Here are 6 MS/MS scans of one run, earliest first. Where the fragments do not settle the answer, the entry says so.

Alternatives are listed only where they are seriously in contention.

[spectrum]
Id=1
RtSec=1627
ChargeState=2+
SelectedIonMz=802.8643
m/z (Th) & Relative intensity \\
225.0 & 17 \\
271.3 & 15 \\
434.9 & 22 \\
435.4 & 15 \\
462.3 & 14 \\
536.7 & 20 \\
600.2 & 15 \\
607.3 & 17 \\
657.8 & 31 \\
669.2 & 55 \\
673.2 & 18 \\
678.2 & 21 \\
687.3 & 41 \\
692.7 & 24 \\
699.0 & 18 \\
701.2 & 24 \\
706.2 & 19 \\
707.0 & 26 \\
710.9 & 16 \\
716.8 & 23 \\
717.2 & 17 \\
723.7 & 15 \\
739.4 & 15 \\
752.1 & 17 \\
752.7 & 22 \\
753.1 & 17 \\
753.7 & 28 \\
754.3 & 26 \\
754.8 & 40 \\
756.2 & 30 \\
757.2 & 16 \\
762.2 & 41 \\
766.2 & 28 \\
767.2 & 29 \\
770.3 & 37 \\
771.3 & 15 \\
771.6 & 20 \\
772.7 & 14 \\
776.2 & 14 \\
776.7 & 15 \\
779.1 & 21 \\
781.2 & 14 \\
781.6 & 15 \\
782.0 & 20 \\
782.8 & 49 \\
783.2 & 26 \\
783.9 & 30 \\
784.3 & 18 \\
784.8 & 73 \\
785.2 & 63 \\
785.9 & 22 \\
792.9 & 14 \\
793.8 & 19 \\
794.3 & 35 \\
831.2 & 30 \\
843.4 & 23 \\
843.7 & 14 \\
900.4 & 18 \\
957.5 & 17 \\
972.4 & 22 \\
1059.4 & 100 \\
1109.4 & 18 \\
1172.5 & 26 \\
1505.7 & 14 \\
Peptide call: MTTVLSESSGPSNASH (85%)
Modified residues: none
Precursor mass error: -0.5 ppm
Intensity explained: 25%
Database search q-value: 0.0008
From protein: Phospholipid transfer protein C2CD2L (C2cd2l, Q80X80)
Measured neutral mass: 1603.714 Da
Cleavage: one end was not made by the enzyme
Peak annotations: 669.2 (y7) | 756.2 (y8) | 843.4 (y9) | 972.4 (y10) | 1059.4 (y11) | 1172.5 (y12) | 687.3 (y14^2+) | 762.2 (b7) | 225.0 (y2-H2O) | 794.3 (prec-H2O^2+) | 757.2 (y8 13C)

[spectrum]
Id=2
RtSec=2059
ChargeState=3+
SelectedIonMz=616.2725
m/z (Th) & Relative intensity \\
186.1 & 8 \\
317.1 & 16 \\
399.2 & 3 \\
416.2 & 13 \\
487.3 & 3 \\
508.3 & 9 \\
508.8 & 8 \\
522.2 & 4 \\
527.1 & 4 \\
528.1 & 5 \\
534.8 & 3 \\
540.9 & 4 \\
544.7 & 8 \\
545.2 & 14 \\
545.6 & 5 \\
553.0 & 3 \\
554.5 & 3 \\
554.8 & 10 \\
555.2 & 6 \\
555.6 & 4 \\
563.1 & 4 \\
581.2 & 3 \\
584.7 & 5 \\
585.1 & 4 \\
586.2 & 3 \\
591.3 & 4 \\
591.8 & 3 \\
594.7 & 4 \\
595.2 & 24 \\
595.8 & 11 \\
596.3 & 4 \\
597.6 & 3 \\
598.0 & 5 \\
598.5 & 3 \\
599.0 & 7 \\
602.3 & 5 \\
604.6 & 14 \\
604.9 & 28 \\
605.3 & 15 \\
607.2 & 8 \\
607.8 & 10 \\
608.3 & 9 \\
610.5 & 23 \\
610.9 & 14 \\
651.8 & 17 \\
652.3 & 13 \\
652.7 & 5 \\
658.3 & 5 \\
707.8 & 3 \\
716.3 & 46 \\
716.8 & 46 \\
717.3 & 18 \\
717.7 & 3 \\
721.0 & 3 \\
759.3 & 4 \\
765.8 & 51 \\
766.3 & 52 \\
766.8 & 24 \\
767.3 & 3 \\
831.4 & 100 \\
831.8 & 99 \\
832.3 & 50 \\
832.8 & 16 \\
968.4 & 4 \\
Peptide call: GQMVEITDDCSHLQDR (90%)
Modified residues: none
Precursor mass error: -1.6 ppm
Intensity explained: 38%
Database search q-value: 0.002
Measured neutral mass: 1845.796 Da
Peak annotations: 487.3 (y8^2+) | 544.7 (y9^2+) | 595.2 (y10^2+) | 651.8 (y11^2+) | 716.8 (y12^2+) | 766.3 (y13^2+) | 831.4 (y14^2+) | 554.8 (y14^3+) | 186.1 (b2) | 317.1 (b3) | 416.2 (b4) | 545.2 (b5) | 658.3 (b6) | 759.3 (b7) | 399.2 (b4-NH3) | 610.5 (prec-H2O^3+)

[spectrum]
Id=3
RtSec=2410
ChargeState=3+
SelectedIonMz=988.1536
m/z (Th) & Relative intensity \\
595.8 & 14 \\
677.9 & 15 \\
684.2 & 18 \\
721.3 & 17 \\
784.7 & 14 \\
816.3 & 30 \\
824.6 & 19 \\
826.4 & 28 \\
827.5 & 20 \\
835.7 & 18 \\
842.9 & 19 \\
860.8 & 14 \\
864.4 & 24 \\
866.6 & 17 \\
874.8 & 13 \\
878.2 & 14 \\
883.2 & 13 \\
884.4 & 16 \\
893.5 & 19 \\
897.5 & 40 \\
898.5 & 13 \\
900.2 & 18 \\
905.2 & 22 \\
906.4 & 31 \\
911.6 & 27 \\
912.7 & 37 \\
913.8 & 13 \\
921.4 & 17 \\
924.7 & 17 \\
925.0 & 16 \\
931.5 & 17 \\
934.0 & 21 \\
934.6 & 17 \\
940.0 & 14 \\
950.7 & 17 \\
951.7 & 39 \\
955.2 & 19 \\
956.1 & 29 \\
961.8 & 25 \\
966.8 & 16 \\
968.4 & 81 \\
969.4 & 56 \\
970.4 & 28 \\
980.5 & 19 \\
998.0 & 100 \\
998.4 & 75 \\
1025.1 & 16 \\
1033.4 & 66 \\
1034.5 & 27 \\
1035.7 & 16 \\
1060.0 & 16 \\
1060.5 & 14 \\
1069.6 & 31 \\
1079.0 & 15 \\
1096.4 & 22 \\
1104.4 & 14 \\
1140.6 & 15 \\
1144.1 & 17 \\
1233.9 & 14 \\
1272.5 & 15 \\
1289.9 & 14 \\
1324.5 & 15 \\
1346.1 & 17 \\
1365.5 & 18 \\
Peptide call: PIEAAMAAAAAPGSGNGVGGGGGTAGPGSGAGTLPR (60%)
Measured neutral mass: 2961.439 Da
Peak annotations: 912.7 (y10) | 998.4 (y25^2+) | 1033.4 (y26^2+) | 684.2 (b7) | 826.4 (b9) | 897.5 (b10) | 968.4 (b11) | 883.2 (b22^2+) | 911.6 (b23^2+) | 1289.9 (b33^2+) | 1346.1 (b34^2+) | 898.5 (b10 13C) | 913.8 (y10 13C)

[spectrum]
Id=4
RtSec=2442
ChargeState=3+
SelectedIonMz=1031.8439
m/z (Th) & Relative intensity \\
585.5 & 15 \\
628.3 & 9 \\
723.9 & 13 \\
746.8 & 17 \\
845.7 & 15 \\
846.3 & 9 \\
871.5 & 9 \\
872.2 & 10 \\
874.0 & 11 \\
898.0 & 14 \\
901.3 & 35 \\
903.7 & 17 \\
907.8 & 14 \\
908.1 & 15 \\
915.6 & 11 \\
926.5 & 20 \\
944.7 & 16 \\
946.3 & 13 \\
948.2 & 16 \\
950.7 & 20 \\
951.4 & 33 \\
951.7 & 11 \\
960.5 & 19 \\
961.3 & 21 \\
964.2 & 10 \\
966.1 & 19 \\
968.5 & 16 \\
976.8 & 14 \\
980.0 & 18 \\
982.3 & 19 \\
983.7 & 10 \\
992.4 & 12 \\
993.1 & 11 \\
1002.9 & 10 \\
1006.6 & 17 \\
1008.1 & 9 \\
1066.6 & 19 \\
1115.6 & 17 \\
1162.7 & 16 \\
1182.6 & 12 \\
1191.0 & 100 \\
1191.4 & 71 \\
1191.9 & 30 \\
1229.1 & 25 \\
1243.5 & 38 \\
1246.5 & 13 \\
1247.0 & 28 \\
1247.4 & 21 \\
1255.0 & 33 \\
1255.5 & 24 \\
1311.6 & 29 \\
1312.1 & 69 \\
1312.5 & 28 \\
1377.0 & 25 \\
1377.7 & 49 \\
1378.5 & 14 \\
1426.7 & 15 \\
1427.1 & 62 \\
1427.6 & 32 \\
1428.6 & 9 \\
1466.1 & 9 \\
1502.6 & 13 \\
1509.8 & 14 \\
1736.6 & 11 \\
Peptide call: LQVMIQPSEDIVRPEN(deam)GPEQPQAGSSASK (80%)
Measured neutral mass: 3092.510 Da
Peak annotations: 960.5 (y10) | 1243.5 (y13) | 976.8 (y19^2+) | 1191.0 (y23^2+) | 1255.0 (y24^2+) | 1312.1 (y25^2+) | 1377.0 (y26^2+) | 1427.1 (y27^2+) | 951.4 (y27^3+) | 585.5 (b5) | 1509.8 (b13) | 1002.9 (b18^2+)

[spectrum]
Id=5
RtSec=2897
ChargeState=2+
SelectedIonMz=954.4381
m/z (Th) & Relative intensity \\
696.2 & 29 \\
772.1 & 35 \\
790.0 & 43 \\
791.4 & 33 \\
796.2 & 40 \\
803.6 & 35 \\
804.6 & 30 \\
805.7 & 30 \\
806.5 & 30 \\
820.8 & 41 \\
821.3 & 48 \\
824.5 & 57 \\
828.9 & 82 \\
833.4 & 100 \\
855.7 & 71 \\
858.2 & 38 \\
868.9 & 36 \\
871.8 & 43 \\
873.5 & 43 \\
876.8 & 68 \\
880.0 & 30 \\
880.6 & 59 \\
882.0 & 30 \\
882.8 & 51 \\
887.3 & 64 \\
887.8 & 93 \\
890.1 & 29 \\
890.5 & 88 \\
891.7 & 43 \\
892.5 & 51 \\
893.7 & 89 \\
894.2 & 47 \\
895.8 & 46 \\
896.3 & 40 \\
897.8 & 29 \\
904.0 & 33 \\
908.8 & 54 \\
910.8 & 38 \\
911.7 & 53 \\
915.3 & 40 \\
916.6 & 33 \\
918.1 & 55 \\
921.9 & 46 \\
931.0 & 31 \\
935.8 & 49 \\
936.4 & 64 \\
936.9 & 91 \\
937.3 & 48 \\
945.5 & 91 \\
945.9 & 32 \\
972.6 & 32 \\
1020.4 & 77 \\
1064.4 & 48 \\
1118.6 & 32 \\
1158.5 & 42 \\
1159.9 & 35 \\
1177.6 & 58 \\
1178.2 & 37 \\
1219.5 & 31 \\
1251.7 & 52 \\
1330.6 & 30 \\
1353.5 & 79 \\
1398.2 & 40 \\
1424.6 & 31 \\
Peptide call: QLELACETQEEVDSWK (55%)
Measured neutral mass: 1906.862 Da
Peak annotations: 892.5 (y7) | 1020.4 (y8) | 1353.5 (y11) | 1424.6 (y12) | 890.5 (y15^2+) | 945.5 (prec-H2O^2+)

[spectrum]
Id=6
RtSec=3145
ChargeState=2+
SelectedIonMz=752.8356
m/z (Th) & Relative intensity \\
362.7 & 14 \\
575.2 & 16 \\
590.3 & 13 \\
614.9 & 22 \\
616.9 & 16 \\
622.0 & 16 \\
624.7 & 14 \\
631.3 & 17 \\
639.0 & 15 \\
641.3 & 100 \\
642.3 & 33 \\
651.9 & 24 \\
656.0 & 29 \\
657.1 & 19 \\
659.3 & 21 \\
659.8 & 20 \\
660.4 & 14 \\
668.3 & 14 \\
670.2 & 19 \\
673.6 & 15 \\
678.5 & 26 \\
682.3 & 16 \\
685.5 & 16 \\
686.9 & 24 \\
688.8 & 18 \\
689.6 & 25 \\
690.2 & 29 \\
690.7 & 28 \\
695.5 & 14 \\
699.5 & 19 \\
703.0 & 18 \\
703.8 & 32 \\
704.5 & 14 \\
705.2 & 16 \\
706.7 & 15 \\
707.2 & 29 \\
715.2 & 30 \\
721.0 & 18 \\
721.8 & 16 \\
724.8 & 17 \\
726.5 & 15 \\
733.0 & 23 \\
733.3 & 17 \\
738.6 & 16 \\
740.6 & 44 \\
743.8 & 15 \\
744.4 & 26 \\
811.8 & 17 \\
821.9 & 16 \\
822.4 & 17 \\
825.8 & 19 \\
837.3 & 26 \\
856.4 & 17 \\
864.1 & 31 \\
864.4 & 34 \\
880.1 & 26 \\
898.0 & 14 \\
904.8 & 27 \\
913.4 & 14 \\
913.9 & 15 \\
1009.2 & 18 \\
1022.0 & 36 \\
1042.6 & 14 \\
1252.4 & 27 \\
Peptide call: EFWWSQPYQPH (98%)
Modified residues: none
Precursor mass error: -0.3 ppm
Intensity explained: 20%
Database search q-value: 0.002
From protein: MAGUK p55 subfamily member 4 (Mpp4, Q6P7F1)
Measured neutral mass: 1503.657 Da
Cleavage: one end was not made by the enzyme
Peak annotations: 641.3 (y5) | 856.4 (y7) | 1042.6 (y8) | 614.9 (y9^2+) | 864.4 (b6) | 1252.4 (b9) | 631.3 (b4-H2O) | 743.8 (prec-H2O^2+) | 642.3 (y5 13C)

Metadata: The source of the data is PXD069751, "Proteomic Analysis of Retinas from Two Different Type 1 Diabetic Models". The analysed material came from Mus musculus. Experimental condition: material: retina. The protease used was trypsin. Precursors were fragmented using CID; instrument: Orbitrap Eclipse. Low-resolution MS/MS; allow 0.5 m/z on fragment masses.